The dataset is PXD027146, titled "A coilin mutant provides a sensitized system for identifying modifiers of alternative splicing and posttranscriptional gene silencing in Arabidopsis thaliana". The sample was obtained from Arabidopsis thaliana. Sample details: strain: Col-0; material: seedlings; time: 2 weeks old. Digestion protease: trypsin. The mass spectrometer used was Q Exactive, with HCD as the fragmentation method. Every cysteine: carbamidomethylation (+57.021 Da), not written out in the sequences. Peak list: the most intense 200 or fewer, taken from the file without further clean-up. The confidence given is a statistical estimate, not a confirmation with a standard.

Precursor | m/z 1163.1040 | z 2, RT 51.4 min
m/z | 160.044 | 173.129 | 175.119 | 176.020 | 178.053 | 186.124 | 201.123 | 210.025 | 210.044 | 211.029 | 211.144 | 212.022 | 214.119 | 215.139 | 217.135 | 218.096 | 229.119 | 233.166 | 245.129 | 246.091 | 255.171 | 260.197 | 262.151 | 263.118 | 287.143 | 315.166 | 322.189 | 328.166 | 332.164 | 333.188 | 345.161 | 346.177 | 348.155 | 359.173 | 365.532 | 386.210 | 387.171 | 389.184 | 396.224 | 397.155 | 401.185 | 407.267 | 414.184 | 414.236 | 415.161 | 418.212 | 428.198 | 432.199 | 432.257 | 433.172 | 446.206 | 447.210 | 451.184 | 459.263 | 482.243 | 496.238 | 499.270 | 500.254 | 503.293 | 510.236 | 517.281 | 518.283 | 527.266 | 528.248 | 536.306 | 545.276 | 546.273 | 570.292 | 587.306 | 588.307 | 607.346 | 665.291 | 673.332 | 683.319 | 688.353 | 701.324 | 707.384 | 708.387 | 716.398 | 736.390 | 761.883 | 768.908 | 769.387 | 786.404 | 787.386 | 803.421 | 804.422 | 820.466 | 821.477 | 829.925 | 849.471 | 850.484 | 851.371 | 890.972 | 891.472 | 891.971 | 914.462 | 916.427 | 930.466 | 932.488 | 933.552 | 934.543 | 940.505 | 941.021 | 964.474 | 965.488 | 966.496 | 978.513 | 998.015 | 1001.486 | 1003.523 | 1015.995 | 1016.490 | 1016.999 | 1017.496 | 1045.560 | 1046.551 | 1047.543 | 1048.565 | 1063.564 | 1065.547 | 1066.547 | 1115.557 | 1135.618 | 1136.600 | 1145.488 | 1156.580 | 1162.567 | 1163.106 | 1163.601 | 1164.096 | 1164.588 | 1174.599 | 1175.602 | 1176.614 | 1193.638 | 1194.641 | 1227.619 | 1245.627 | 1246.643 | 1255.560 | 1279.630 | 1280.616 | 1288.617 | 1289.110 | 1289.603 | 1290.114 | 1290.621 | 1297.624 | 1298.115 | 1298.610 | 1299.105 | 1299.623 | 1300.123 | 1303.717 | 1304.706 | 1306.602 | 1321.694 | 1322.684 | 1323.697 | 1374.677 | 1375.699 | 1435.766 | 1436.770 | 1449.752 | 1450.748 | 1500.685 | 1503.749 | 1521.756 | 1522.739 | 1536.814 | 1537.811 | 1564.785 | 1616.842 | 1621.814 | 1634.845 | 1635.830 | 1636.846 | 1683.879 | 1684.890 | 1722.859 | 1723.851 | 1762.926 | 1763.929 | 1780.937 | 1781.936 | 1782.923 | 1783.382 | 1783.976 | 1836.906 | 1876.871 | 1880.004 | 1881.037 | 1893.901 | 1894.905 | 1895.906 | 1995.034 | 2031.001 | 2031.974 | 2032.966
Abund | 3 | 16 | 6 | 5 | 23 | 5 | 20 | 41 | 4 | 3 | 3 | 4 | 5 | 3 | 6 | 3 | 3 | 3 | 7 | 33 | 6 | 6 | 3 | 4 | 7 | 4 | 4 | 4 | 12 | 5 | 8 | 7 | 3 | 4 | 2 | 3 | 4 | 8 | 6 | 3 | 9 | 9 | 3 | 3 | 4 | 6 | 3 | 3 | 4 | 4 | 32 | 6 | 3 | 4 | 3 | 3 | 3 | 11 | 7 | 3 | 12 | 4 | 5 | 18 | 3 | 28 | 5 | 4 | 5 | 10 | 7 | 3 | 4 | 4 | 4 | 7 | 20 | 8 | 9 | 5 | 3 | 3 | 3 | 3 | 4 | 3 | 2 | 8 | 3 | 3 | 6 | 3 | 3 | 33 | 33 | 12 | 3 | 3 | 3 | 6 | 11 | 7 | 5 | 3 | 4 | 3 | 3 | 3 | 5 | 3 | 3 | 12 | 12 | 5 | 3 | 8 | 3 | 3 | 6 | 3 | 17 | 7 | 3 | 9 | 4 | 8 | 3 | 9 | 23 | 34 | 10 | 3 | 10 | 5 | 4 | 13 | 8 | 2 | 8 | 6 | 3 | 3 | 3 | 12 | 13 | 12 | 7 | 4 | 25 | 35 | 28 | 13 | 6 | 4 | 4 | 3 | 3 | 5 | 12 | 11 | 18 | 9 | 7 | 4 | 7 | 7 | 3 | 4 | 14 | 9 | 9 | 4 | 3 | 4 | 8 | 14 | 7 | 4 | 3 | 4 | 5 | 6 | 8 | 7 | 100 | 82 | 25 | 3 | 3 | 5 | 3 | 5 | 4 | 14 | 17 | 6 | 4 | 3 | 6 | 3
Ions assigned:
260.197	y2
407.267	y3
536.306	y4
607.346	y5
736.390	y6
849.471	y7
978.513	y8
1065.547	y9
1193.638	y10
1322.684	y11
1435.766	y12
1536.814	y13
768.908	y13++
1683.879	y14
1780.937	y15
890.972	y15++
1880.004	y16
940.505	y16++
201.123	b2
332.164	b3
446.206	b4
545.276	b5
1003.523	b9
1047.543	y9-H2O
1762.926	y15-H2O
428.198	b4-H2O
527.266	b5-H2O
528.248	b5-NH3
786.404	b14-H2O++
173.129	a2
418.212	a4
517.281	a5
1163.106	p++
328.166	int(PFT-H2O)
345.161	int(MNV)
346.177	int(PFT)
348.155	int(AEF)
359.173	int(LMN)
459.263	int(PFTL)
588.307	int(PFTLE)
716.398	int(PFTLEK)
447.210	b4 iso1
518.283	a5 iso1
891.472	y15++ iso1
891.971	y15++ iso2
1066.547	y9 iso1
1163.601	p++ iso1
1164.096	p++ iso2
1164.588	p++ iso3
1194.641	y10 iso1
1323.697	y11 iso1
1436.770	y12 iso1
1537.811	y13 iso1
1684.890	y14 iso1
1763.929	y15-H2O iso1
1781.936	y15 iso1
Top candidate: SLMNVPFTLEKSELEAEFIK - very high, 99%
PTMs: none
Monoisotopic mass: 2324.1974 Da
Mass error: -1.7 ppm
Share of listed intensity explained: 43%
Cleavages seen: 17 of 19
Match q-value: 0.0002
Observed mass: 2324.193 Da
Order taken from the database: S1-L2, I19-K20